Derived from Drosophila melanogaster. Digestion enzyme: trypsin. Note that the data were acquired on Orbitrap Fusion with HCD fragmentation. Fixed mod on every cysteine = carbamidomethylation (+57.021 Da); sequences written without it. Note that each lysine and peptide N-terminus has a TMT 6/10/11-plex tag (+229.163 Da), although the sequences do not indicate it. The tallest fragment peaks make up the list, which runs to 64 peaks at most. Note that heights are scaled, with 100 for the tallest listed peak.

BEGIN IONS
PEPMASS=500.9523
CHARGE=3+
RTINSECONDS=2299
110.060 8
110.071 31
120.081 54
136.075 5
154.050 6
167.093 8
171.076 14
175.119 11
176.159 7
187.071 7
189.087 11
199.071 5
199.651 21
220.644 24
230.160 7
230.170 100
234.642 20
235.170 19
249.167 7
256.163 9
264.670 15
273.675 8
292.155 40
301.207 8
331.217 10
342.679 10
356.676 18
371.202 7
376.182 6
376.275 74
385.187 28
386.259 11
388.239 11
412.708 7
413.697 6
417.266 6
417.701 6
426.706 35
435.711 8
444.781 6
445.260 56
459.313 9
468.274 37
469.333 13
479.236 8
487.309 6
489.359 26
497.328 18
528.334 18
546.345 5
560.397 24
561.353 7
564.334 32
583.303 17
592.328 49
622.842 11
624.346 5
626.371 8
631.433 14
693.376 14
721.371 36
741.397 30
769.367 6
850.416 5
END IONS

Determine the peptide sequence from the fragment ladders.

At charge 3+, a precursor m/z of 500.9523 gives a neutral mass of 1499.835 Da.

y ions, from the C-terminus, starting at water plus a proton (19.018):
y1 376.275: +357.257 = K(+229.16)
y2 489.359: +113.084 = L/I
y3 560.397: +71.038 = A
y4 631.433: +71.036 = A
Last y ion to MH+: 869.41 = residues not identified by this step

b series, reading in from the N-terminus, initial value a proton (1.007):
b1 331.217: +330.210 = T with the terminal +229.16
b2 468.274: +137.057 = H
b3 583.303: +115.029 = D
b 769.367: +186.064 = a gap, perhaps W, or A + D, or E + G

Between the cleavages of b 769.367 and y 631.433, by the precursor mass: 101.05 = T

Putting the steps together: THD{186.064}TAALK. This is not a full sequence. Mass does not tell L from I, so L stands for either.

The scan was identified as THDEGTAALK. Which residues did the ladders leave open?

186.064 Da is EG, whose residues add up to 186.064.
Peptide mass: 1499.835 Da (calculated).

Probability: 0.99
Peak labels: 110.07 Imm-H | 230.17 cleaved tag | 234.64 b2 2+ | 256.16 internal-AAL | 292.16 b3 2+ | 331.22 b1 | 356.68 b4 2+ | 376.18 b5-H2O 2+ | 376.28 y1 | 385.19 b5 2+ | 426.71 b6-H2O 2+ | 435.71 b6 2+ | 468.27 b2 | 489.36 y2 | 560.40 y3 | 583.30 b3 | 631.43 y4 | 769.37 b5